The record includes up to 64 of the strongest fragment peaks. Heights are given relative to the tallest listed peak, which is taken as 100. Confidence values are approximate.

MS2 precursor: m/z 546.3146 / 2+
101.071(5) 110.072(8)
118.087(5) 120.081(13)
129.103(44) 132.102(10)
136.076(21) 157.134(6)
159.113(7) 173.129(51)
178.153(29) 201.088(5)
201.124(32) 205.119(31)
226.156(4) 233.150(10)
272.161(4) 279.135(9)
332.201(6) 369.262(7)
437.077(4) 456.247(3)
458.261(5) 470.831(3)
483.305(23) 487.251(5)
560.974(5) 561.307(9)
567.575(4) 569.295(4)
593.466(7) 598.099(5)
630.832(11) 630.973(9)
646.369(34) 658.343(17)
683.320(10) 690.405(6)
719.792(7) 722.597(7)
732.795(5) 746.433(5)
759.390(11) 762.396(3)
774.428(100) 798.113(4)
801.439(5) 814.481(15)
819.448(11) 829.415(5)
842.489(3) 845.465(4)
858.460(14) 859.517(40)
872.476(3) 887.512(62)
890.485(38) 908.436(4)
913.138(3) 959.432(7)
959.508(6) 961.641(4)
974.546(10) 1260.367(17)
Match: RLVNYQISV
Assignment confidence: 99%
Formula: C49H82N14O14 | Calculated mass: 1090.6135 Da | Error: +1.1 ppm | Bond coverage: 6 of 8 | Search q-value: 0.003
Identified fragments: y1 (118.09) | y2 (205.12) | b3 (369.26) | b4 (483.31) | b5 (646.37) | b6 (774.43) | b7 (887.51) | b8 (974.55) | b4-H2O^2 (233.15) | a6 (746.43) | a7 (859.52) | Imm-Q (101.07) | Imm-Y (136.08)
Likely also present: SLAETDKITL, 2+, precursor 545.80. Ions: y1 (132.10) | b2 (201.12) | b3 (272.16) | y6 (690.41) | y7 (819.45) | b8 (858.46) | y8 (890.49) | b9 (959.51)

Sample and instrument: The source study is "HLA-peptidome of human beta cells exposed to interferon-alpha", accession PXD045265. Sample species: Homo sapiens. HLA-I immunoprecipitation with W6/32 antibody, peptides eluted in 10% acetic acid, fractionated by RP-HPLC (odd/even pools), analysed on Ultimate 3000 RSLCnano with Fusion Lumos, C18 column, DDA, label-free. Sample conditions: strain: ECN90 beta-cell line; material: pancreatic beta cells; treatment: interferon-alpha; fraction: even HPLC fractions pool. Keep in mind that nobody digested this sample with a protease before measuring it.